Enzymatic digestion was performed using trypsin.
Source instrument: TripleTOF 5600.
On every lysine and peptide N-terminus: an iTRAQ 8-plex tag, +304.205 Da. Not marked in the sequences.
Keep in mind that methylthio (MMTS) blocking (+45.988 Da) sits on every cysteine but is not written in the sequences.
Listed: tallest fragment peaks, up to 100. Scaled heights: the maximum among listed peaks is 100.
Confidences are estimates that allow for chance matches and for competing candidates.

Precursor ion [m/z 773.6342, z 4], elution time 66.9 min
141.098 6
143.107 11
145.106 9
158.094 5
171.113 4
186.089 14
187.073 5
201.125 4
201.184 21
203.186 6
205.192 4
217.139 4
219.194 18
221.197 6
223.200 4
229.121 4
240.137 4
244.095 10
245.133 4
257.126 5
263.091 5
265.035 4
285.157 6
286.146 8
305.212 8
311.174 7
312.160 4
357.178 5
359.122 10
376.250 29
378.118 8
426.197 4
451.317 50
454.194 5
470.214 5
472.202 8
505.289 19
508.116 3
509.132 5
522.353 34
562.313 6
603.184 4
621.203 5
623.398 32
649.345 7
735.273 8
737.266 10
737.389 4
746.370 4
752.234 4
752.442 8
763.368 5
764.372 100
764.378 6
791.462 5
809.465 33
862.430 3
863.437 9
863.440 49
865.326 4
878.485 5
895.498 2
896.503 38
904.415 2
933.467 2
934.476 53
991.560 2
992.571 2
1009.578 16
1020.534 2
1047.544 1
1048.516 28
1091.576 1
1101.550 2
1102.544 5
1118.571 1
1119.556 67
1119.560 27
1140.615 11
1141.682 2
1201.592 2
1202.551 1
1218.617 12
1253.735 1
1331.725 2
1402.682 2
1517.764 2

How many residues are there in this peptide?
Length: 25 residues.

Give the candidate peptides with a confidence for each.
AEGSDVANAVLDGADCIMLSGETAK
Confidence: very high

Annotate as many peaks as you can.
451.317	y1
522.353	y2
623.398	y3
752.442	y4
809.465	y5
896.503	y6
1009.578	y7
1140.615	y8
1402.682	y10
376.250	b1
505.289	b2
562.313	b3
649.345	b4
764.372	b5
863.440	b6
934.476	b7
1048.516	b8
1119.560	b9
1218.617	b10
1331.725	b11
791.462	y5-H2O
878.485	y6-H2O
991.560	y7-H2O
746.370	b5-H2O
1101.550	b9-H2O
1102.544	b9-NH3
1201.592	b10-NH3
171.113	int VA
186.089	int AN
201.125	int LS
217.139	int IM-CO
245.133	int IM
257.126	int ANA
285.157	int VAN
357.178	int LDGA
305.212	tag ion

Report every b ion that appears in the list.
b1, b2, b3, b4, b5, b6, b7, b8, b9, b10 and b11.

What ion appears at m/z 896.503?
Ion: y6. m/z: 896.503. Corresponds to the last 6 residues (SGETAK), charge 1+.